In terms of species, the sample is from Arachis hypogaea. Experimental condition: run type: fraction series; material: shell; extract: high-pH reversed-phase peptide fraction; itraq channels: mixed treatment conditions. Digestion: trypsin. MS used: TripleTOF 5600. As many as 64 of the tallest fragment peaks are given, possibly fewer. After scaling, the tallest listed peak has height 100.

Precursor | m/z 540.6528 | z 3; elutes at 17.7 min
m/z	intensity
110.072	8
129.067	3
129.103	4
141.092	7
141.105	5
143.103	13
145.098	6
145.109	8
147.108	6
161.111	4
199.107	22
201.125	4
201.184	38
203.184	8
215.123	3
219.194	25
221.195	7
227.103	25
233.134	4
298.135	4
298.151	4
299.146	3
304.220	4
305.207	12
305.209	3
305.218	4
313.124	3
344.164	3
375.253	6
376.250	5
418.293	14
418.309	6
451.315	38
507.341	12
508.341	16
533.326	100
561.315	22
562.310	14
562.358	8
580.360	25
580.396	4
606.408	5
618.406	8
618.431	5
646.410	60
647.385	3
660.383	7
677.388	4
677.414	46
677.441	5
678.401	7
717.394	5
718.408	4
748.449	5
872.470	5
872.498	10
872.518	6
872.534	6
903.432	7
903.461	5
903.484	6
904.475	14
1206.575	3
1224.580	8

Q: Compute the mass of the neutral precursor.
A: Computed: 1618.937 Da. Method: (m/z − 1.00728) × 3.

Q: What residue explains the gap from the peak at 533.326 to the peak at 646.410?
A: Difference 113.084, in line with leucine or isoleucine (L/I) (residue mass 113.084).

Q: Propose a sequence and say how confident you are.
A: [iTRAQ8plex]-LDLPEAPEK[iTRAQ8plex]
Reliability: 99%
Close rivals: none close

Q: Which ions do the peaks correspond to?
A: 199.11 [internal-PE-CO], 227.10 [internal-PE], 418.29 [b1], 451.32 [y1], 533.33 [b2], 562.36 [y2-H2O], 580.36 [y2], 618.41 [a3], 646.41 [b3], 660.38 [y3-NH3], 677.41 [y3], 748.45 [y4], 872.50 [b5]